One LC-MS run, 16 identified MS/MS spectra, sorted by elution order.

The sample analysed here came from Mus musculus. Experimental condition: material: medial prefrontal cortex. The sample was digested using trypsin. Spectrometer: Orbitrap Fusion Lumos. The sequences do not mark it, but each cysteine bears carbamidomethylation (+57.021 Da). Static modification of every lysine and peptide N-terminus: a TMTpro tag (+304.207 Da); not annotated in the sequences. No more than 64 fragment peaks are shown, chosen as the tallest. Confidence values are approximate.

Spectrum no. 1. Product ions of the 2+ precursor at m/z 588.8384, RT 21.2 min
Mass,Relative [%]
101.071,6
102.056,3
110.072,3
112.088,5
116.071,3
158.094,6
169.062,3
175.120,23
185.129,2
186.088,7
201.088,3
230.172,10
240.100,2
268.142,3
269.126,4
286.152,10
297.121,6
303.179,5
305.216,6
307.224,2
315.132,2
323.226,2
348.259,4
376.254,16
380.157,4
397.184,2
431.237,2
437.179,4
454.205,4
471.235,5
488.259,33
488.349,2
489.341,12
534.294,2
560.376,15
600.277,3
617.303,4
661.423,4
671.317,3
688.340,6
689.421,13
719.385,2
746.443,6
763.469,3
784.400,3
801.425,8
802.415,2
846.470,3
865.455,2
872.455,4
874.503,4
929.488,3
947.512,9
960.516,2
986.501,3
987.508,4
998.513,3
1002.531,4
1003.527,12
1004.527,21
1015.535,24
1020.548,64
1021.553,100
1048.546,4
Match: ALAEGQQR [high]
Annotated peaks: 101.071 Imm-Q, 102.056 Imm-E, 112.088 Imm-R-17, 158.094 y1-17, 175.120 y1, 286.152 y2-17, 297.121 internal-EGQ-18, 303.179 y2, 305.216 cleaved tag, 315.132 internal-EGQ, 348.259 a1, 376.254 b1, 431.237 y3, 471.235 y4-17, 488.259 y4, 489.341 b2, 560.376 b3, 600.277 y5-17, 617.303 y5, 661.423 a4, 671.317 y6-17, 688.340 y6, 689.421 b4, 746.443 b5, 784.400 y7-17, 801.425 y7, 874.503 b6

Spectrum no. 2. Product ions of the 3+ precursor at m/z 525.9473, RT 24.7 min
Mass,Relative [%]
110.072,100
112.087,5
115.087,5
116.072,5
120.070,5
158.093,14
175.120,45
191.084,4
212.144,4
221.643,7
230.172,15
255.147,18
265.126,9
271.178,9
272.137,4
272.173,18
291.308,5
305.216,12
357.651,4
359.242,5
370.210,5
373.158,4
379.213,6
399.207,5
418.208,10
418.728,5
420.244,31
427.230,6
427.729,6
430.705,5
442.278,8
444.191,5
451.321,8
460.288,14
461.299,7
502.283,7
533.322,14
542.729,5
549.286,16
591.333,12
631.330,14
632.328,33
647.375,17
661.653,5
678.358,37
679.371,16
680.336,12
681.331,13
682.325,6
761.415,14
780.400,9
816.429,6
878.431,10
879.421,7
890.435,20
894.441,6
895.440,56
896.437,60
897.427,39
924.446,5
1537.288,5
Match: DLNNHSMTAIR [high]
Annotated peaks: 110.072 Imm-H, 112.087 Imm-R-17, 158.093 y1-17, 175.120 y1, 221.643 y4-18^2, 271.178 y2-17, 305.216 cleaved tag, 359.242 y3, 399.207 y7-18^2, 420.244 b1, 442.278 y4-18, 460.288 y4, 533.322 b2, 591.333 y5, 647.375 b3, 678.358 y6, 761.415 b4

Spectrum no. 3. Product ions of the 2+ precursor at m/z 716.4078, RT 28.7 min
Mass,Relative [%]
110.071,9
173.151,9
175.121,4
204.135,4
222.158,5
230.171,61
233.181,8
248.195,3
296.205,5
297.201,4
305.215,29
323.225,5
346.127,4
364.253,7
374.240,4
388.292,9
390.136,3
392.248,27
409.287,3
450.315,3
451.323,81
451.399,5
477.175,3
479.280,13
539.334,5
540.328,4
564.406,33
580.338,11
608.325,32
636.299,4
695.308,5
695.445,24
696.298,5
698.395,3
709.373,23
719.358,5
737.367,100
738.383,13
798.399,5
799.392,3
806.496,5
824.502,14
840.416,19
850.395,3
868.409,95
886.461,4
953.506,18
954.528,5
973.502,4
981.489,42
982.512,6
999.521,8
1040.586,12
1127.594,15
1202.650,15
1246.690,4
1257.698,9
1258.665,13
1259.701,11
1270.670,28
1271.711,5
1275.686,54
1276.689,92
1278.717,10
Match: SSEEMIK [high]
Annotated peaks: 305.215 cleaved tag, 346.127 internal-SEE, 364.253 a1, 390.136 internal-EEM, 392.248 b1, 451.323 y1, 479.280 b2, 564.406 y2, 608.325 b3, 695.445 y3, 709.373 a4, 719.358 b4-18, 737.367 b4, 840.416 a5, 850.395 b5-18, 868.409 b5, 981.489 b6

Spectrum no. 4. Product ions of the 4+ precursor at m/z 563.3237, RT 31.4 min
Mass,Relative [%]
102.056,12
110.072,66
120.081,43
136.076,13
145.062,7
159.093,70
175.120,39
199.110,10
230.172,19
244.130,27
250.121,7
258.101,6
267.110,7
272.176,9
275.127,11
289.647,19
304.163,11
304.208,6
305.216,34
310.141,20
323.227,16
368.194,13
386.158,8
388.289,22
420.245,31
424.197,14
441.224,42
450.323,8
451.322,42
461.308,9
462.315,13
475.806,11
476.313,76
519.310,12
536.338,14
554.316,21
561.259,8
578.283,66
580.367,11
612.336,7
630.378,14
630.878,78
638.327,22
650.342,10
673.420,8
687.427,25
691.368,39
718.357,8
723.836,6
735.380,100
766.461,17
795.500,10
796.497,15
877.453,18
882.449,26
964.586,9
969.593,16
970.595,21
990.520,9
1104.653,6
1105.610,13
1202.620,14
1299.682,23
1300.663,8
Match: DVKPPDLWIHHER [high]
Annotated peaks: 102.056 Imm-E, 110.072 Imm-H, 159.093 Imm-W, 175.120 y1, 267.110 internal-HE, 275.127 internal-HH, 289.647 y4^2, 304.163 y2, 305.216 cleaved tag, 310.141 internal-PPD, 420.245 b1, 424.197 y3-17, 441.224 y3, 476.313 b3^2, 519.310 b2, 561.259 y4-17, 578.283 y4, 630.878 b6^2, 650.342 y10^2, 687.427 b7^2, 691.368 y5, 877.453 y6, 990.520 y7, 1202.620 y9, 1299.682 y10

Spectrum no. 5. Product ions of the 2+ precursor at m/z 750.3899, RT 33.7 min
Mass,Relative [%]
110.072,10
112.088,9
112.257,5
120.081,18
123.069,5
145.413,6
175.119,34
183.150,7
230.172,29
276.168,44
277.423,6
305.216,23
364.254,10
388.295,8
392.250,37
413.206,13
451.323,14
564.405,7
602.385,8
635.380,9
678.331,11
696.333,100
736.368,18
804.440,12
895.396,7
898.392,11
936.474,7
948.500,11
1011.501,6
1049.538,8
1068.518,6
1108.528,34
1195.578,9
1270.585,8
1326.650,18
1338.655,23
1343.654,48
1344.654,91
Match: SPLSDSGFETR [high]
Annotated peaks: 112.088 Imm-R-17, 120.081 Imm-F, 175.119 y1, 276.168 y2, 305.216 cleaved tag, 364.254 a1, 392.250 b1, 413.206 internal-PLSD, 602.385 b3, 696.333 y6, 804.440 b5, 898.392 y8, 948.500 b7, 1108.528 y10

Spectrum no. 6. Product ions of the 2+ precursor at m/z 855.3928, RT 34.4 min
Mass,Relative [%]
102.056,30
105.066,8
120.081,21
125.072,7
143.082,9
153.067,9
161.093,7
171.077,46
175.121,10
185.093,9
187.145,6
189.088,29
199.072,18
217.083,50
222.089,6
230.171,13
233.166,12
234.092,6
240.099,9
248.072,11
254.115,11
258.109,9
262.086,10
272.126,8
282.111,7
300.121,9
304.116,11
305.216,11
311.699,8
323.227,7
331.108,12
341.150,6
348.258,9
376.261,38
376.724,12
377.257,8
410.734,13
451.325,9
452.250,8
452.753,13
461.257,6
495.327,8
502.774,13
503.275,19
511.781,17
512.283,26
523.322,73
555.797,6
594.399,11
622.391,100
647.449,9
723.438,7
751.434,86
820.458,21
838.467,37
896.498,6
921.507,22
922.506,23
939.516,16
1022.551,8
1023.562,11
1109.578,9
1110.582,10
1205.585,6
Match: AFVESTTSCTSES [fairly high]
Annotated peaks: 102.056 Imm-E, 120.081 Imm-F, 161.093 internal-ST-28, 171.077 internal-ST-18, 189.088 internal-ST, 217.083 y2-18, 234.092 internal-CT-28, 248.072 internal-SC, 262.086 internal-CT, 304.116 y3-18, 305.216 cleaved tag, 348.258 a1, 495.327 a2, 523.322 b2, 594.399 a3, 622.391 b3, 723.438 a4, 751.434 b4, 820.458 b5-18, 838.467 b5, 921.507 b6-18, 922.506 b6-18 iso1, 939.516 b6, 1022.551 b7-18, 1109.578 b8-18, 1110.582 b8-18 iso1

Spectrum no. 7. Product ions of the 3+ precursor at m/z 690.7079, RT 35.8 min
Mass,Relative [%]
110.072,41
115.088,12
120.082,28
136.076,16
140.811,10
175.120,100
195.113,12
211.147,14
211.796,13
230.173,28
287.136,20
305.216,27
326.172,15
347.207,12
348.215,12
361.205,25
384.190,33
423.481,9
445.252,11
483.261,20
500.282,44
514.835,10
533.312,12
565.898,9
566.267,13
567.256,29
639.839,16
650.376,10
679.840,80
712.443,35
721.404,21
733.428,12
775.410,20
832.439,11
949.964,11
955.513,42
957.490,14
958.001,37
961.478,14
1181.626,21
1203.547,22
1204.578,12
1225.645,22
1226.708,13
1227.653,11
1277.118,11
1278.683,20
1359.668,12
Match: RMEAPPEGADLVPLDR [fairly high]
Annotated peaks: 175.120 y1, 195.113 internal-PP, 211.147 internal-PL, 305.216 cleaved tag, 326.172 internal-PLD, 348.215 y6-17^2, 361.205 b3^2, 445.252 b5^2, 483.261 y4-17, 500.282 y4, 639.839 y12^2, 679.840 b10^2, 712.443 y6, 721.404 b3, 775.410 b4-17, 955.513 y9, 1181.626 y11, 1225.645 b9-18, 1278.683 y12

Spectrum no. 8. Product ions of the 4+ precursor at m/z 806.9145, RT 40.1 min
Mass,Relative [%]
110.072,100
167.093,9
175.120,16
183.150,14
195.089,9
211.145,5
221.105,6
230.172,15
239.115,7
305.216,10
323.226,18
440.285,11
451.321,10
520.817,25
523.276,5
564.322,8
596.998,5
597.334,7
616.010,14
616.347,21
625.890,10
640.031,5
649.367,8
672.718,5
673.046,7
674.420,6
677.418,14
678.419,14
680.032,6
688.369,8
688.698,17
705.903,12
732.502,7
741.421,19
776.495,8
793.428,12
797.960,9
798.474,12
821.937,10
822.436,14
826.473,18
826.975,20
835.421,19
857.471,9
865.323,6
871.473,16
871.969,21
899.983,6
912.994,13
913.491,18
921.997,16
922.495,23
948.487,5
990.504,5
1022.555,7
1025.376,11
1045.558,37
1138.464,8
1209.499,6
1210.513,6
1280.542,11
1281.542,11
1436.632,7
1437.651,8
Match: SESKPICAIGHGVAALCCATNEDR [high]
Annotated peaks: 110.072 Imm-H, 175.120 y1, 305.216 cleaved tag, 520.817 b4^2, 596.998 b11^3, 597.334 b11^3 iso1, 616.010 b12^3, 616.347 b12^3 iso1, 625.890 b6^2, 672.718 b14^3, 673.046 b14^3 iso1, 705.903 b7^2, 741.421 b8^2, 797.960 b9^2, 826.473 b10^2, 826.975 b10^2 iso1, 1025.376 y8, 1138.464 y9, 1209.499 y10, 1210.513 y10 iso1, 1280.542 y11, 1281.542 y11 iso1, 1436.632 y13

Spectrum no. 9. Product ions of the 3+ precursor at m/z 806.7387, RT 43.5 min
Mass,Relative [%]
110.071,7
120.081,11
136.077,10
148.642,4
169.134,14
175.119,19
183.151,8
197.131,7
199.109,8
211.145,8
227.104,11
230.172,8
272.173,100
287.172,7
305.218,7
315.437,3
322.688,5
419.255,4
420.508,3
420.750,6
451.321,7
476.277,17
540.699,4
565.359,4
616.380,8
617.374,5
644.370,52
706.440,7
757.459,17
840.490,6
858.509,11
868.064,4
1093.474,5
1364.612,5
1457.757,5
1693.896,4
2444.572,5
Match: GGGPALTPVPEFCTEDVDPR [fairly high]
Annotated peaks: 120.081 Imm-F, 169.134 internal-PV-28, 175.119 y1, 197.131 internal-PV, 199.109 internal-TP, 227.104 internal-PE, 272.173 y2, 305.218 cleaved tag, 419.255 b2, 476.277 b3, 616.380 a5, 644.370 b5, 757.459 b6, 840.490 b7-18, 858.509 b7

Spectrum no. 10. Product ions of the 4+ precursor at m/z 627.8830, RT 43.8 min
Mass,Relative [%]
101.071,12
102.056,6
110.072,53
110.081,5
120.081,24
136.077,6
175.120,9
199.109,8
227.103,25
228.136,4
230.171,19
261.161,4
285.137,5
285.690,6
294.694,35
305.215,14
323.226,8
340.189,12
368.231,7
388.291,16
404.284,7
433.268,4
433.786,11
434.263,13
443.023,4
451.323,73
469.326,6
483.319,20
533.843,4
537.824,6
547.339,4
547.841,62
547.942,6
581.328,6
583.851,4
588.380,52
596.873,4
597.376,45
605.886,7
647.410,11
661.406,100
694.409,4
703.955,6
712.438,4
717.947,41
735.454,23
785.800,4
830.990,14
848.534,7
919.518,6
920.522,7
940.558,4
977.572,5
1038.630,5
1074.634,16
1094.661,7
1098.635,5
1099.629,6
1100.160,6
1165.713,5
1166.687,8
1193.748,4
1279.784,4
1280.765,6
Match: EKVEVQLPELFHK [high]
Annotated peaks: 101.071 Imm-Q, 102.056 Imm-E, 110.072 Imm-H, 120.081 Imm-F, 199.109 internal-PE-28, 227.103 internal-PE, 228.136 internal-VQ, 261.161 internal-LF, 285.137 internal-FH, 294.694 y2^2, 305.215 cleaved tag, 340.189 internal-LPE, 368.231 y3^2, 433.786 b2^2, 434.263 b1, 451.323 y1, 483.319 b3^2, 537.824 y6^2, 547.841 b4^2, 588.380 y2, 597.376 b5^2, 661.406 b6^2, 717.947 b7^2, 735.454 y3, 830.990 b9^2, 848.534 y4, 977.572 y5, 1074.634 y6, 1193.748 b5

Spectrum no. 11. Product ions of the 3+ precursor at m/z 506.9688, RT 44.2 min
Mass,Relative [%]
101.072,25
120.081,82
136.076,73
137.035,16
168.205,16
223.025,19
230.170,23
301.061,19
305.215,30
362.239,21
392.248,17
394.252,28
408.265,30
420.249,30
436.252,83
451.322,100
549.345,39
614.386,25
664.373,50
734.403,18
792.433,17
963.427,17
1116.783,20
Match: MLDQLYK [high]
Annotated peaks: 101.072 Imm-Q, 136.076 Imm-Y, 305.215 cleaved tag, 408.265 a1, 436.252 b1, 451.322 y1, 549.345 b2, 614.386 y2, 664.373 b3, 792.433 b4

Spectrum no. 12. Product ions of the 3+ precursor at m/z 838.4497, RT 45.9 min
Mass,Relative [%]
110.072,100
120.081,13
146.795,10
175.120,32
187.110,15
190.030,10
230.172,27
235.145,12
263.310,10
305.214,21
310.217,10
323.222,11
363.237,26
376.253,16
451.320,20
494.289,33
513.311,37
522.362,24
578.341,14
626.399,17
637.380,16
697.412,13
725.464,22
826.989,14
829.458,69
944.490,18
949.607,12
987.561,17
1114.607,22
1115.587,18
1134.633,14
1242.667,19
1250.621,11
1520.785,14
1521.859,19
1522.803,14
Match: AHLVFDFHQAVDGLQEVQR [high]
Annotated peaks: 110.072 Imm-H, 120.081 Imm-F, 175.120 y1, 305.214 cleaved tag, 363.237 b4^2, 376.253 b1, 494.289 b6^2, 513.311 b2, 626.399 b3, 725.464 b4, 829.458 y7, 944.490 y8, 987.561 b6, 1114.607 y10, 1134.633 b7, 1242.667 y11

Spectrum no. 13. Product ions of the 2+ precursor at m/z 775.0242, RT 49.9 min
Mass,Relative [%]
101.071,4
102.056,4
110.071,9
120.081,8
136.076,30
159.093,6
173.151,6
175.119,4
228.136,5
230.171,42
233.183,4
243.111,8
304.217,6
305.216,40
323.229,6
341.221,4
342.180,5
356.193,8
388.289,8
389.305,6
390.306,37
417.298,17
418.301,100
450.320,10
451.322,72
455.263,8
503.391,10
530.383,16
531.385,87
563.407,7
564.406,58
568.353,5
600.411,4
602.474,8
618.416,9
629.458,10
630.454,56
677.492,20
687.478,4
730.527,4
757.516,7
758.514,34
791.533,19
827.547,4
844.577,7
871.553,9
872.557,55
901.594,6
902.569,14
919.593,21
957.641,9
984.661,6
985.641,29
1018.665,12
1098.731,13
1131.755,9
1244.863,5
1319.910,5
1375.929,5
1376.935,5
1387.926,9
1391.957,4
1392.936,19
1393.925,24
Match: LLVQNILK [high]
Annotated peaks: 101.071 Imm-Q, 228.136 internal-VQ, 243.111 internal-QN, 305.216 cleaved tag, 341.221 internal-LVQ, 342.180 internal-VQN, 356.193 internal-QNI, 390.306 a1, 418.301 b1, 451.322 y1, 455.263 internal-LVQN, 503.391 a2, 531.385 b2, 564.406 y2, 630.454 b3, 677.492 y3, 758.514 b4, 791.533 y4, 872.557 b5, 902.569 y5-17, 919.593 y5, 957.641 a6, 985.641 b6, 1018.665 y6, 1098.731 b7, 1131.755 y7

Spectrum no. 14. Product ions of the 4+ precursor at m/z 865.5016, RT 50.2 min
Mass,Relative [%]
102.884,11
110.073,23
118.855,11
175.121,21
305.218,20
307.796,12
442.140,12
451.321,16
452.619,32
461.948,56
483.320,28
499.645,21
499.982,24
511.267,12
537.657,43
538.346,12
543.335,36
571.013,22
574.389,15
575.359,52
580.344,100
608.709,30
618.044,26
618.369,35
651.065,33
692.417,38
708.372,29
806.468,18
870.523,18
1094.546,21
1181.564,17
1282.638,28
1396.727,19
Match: EKVPSPHLNQLVILTSGDTLYGLAER [fairly high]
Annotated peaks: 110.073 Imm-H, 175.121 y1, 305.218 cleaved tag, 461.948 b7^3, 483.320 b3^2, 499.645 b8^3, 499.982 b8^3 iso1, 537.657 b9^3, 575.359 b5^2, 580.344 b10^3, 618.044 b11^3, 651.065 b12^3, 692.417 b7^2, 708.372 y6, 1094.546 y10, 1181.564 y11, 1282.638 y12

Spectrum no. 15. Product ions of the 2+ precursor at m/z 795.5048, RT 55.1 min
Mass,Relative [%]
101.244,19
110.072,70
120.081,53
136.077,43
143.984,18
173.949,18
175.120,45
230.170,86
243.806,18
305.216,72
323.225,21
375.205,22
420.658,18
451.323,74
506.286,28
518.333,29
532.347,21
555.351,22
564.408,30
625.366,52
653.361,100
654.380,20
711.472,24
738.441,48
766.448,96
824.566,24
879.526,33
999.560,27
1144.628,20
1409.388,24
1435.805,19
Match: SNFIIFLK [high]
Annotated peaks: 120.081 Imm-F, 305.216 cleaved tag, 375.205 internal-NFI, 451.323 y1, 506.286 b2, 564.408 y2, 625.366 a3, 653.361 b3, 711.472 y3, 766.448 b4, 824.566 y4, 879.526 b5

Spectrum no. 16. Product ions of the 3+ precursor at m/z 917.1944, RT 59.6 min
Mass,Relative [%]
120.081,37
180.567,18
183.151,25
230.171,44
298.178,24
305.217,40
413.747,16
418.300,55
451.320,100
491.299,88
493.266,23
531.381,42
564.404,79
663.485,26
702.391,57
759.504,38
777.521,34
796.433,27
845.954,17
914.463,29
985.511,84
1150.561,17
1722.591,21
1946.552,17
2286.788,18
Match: WPNPDAPISSTFELINVIK [fairly high]
Annotated peaks: 120.081 Imm-F, 298.178 internal-PIS, 305.217 cleaved tag, 451.320 y1, 491.299 b1, 564.404 y2, 663.485 y3, 702.391 b3, 759.504 y4-18, 777.521 y4, 914.463 b5, 985.511 b6